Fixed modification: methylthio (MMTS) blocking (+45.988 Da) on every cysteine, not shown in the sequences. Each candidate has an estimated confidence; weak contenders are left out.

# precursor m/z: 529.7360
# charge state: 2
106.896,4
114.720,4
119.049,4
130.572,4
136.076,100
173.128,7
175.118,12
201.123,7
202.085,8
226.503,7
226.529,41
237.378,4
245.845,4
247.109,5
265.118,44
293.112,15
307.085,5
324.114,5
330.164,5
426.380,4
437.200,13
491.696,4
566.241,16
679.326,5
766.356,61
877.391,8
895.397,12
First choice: YESLELCR
Certainty: near certain
Modifications: only the fixed ones | Chemical formula: C44H71N11O15S2 | Precursor mass error: +0.2 ppm | Cleavages seen: 7 of 7 | Protein's organism: Homo sapiens | Precursor neutral mass: 1057.457 Da
Peak labels:
136.076	immonium Y
173.128	int(SL-CO)
175.118	y1
201.123	int(SL)
265.118	a2
293.112	b2
307.085	y2-NH3
324.114	y2
330.164	int(ESL)
437.200	y3
566.241	y4
679.326	y5
766.356	y6
877.391	y7-H2O
895.397	y7

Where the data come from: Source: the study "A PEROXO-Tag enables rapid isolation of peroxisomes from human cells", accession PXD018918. The origin of the sample is Homo sapiens. Recorded for this sample: strain: HEK293T; material: whole-cell lysate; extract: none (whole-cell digest); pool: Control-PEROXO and HA-PEROXO cells combined, high pH fractionated. Proteins were proteolysed with trypsin. Spectra were acquired on Q Exactive HF-X.